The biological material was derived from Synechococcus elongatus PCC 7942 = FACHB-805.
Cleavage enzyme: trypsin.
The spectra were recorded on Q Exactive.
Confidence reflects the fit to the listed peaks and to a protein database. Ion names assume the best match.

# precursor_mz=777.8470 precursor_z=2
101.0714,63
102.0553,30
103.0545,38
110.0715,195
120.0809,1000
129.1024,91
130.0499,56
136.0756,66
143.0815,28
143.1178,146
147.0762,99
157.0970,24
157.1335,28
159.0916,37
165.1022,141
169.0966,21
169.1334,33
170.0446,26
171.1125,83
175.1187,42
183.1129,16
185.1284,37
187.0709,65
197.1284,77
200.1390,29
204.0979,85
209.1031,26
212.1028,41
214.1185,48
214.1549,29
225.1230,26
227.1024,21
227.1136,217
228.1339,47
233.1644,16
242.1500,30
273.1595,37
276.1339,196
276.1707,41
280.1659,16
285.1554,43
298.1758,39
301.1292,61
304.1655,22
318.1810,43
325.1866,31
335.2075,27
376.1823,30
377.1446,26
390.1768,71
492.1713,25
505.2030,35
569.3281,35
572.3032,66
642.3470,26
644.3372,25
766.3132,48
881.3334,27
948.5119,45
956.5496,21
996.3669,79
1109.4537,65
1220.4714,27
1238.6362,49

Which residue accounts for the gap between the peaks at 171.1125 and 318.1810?
gap=147.0685; residue=phenylalanine (F); residue mass=147.0684

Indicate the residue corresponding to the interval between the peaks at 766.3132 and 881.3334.
The difference is 115.0202, which corresponds to aspartate (D), residue mass 115.0269.

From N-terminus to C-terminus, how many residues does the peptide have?
13 residues long.

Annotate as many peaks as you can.
101.07 immonium Q
110.07 immonium H
120.08 immonium F
136.08 immonium Y
143.12 a2
171.11 b2
209.10 y2-H2O
214.15 internal-QL-CO
227.11 y2
242.15 internal-QL
276.13 internal-FQ
301.13 internal-YH
318.18 b3
377.14 internal-DFN
390.18 y3
492.17 internal-DDFN
505.20 y4
766.31 y6
881.33 y7
996.37 y8
1109.45 y9

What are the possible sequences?
GLFQLDDFNDYHA
Confidence in the match: confident